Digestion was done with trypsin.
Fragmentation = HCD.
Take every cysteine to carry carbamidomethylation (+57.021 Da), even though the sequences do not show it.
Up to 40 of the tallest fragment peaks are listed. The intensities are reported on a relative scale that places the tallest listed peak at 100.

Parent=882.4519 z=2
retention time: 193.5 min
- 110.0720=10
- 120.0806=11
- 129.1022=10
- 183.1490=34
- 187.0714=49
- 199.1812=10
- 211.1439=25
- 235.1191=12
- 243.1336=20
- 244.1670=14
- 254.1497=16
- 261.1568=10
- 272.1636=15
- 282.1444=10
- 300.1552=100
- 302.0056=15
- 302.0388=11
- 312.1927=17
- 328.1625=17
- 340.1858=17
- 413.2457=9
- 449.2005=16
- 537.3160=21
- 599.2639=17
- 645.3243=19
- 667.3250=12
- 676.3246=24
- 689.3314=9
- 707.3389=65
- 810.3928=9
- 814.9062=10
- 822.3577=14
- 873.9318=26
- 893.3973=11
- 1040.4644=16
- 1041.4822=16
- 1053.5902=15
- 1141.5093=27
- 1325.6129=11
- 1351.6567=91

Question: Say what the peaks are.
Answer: 261.1568 y2 +NK; 707.3389 y6; 822.3577 y7 +D; 893.3973 y8 +A; 1040.4644 y9 +F; 1141.5093 y10 +T; 1351.6567 y12 +PL; 676.3246 y12(2+); 187.0714 b2 +Q(deam)G; 300.1552 b3 +L; 413.2457 b4 +L; 129.1022 y1-18; 689.3314 y6-18; 667.3250 y12-18(2+); 282.1444 b3-18; 272.1636 a3; 873.9318 p-17(2+); 183.1490 LP-28 internal; 211.1439 LP internal; 312.1927 PLT internal; 645.3243 PLTFAD internal; 120.0806 imm. F

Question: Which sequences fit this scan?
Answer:
#1 Q(deam)GLLPLTFADPADYNK	near certain

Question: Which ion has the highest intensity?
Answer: The ion observed at m/z 300.1552 is b3. It represents the first 3 residues (QGL), charge 1+.

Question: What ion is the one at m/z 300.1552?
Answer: mz=300.1552; ion=b3; description=the first 3 residues (QGL), charge 1+

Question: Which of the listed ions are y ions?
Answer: y2, y6, y7, y8, y9, y10 and y12.